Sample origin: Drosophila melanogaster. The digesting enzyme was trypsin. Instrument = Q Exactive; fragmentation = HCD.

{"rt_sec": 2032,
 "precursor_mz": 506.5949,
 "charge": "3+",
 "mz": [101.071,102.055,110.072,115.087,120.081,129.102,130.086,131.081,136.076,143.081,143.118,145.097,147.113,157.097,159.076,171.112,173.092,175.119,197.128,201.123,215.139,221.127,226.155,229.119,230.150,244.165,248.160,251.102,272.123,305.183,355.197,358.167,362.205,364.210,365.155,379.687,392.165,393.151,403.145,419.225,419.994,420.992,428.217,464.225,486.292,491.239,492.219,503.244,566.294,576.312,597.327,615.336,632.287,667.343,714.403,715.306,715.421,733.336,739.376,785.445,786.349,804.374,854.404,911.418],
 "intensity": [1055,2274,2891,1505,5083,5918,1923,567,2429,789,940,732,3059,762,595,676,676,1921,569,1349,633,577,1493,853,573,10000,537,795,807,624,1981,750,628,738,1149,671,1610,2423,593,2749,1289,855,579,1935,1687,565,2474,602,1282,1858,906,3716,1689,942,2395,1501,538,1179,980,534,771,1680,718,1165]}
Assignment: KTTN(deam)GETAVELEPK (prob. 0.95)
Modifications: deamidation on N4
Formula: C64H108N16O26
Monoisotopic mass: 1516.7621 Da
Error: +0.5 ppm
Explained intensity: 45%
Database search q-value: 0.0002
From protein: Recombination repair protein 1 (Rrp1, P27864)
Residues: 288-301
Organism: Drosophila melanogaster
Peak annotations: 102.055 is imm E, 129.102 is y1-H2O, 130.086 is y1-NH3, 147.113 is y1, 157.097 is b3-H2O²⁺, 226.155 is y2-H2O, 230.150 is b2, 244.165 is y2, 355.197 is y3-H2O, 358.167 is b7-H2O²⁺, 403.145 is int. TN(deam)GE, 428.217 is b4-H2O, 486.292 is y4, 503.244 is b5, 597.327 is y5-H2O, 615.336 is y5, 632.287 is b6, 714.403 is y6, 733.336 is b7, 785.445 is y7, 804.374 is b8